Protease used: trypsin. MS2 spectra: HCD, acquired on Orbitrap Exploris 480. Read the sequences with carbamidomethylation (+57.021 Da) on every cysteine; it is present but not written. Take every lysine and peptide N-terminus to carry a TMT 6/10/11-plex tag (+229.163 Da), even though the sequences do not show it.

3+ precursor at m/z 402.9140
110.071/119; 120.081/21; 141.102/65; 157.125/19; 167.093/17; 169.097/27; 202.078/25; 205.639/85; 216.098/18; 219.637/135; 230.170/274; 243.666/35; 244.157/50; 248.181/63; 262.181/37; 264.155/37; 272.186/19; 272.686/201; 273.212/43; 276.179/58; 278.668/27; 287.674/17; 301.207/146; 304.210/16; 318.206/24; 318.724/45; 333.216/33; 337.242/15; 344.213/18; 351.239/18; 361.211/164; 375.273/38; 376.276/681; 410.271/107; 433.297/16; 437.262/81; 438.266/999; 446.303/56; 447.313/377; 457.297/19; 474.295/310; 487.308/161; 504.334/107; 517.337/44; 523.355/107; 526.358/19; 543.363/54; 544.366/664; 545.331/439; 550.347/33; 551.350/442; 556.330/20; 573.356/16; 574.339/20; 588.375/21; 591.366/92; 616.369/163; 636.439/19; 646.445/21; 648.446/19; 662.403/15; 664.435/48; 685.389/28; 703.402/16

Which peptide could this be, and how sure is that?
{"MLAASQK": 0.99}

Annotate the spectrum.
{"376.276": "y1", "545.331": "b3", "474.295": "b2", "230.170": "tag ion", "361.211": "b1", "616.369": "b4", "487.308": "y2-NH3", "504.334": "y2", "591.366": "y3", "446.303": "a2", "244.157": "y2-NH3++", "517.337": "a3", "333.216": "a1", "685.389": "b5-H2O", "588.375": "a4", "574.339": "y3-NH3", "287.674": "y3-NH3++", "703.402": "b5", "573.356": "y3-H2O", "662.403": "y4"}